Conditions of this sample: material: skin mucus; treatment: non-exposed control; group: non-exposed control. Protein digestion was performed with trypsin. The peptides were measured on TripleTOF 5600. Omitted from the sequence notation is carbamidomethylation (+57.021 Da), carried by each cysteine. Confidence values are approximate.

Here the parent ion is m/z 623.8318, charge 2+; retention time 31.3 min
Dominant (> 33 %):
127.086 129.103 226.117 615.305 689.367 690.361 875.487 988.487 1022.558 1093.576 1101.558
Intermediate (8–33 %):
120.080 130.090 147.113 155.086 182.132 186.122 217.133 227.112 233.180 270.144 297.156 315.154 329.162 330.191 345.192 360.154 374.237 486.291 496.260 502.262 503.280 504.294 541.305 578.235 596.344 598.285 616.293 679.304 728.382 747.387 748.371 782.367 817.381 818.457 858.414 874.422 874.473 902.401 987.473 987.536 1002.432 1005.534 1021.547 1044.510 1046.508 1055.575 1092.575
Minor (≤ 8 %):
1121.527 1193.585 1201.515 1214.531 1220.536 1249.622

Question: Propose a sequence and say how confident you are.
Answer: GPAFGKWENIK
Est. probability: 0.99
Not ruled out: -

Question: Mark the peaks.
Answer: y1 +K = 147.113; y3 +NI = 374.237; y4 +E = 503.280; y5 +W = 689.367; y7 +GK = 874.473; y8 +F = 1021.547; y9 +A = 1092.575; b3 +GPA = 226.117; b9 = 987.473; y1-H2O = 129.103; y8-H2O²⁺ = 502.262; a2 = 127.086; immonium F = 120.080

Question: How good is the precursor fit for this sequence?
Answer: From the calculated m/z, 623.8326, an error of -1.3 ppm follows.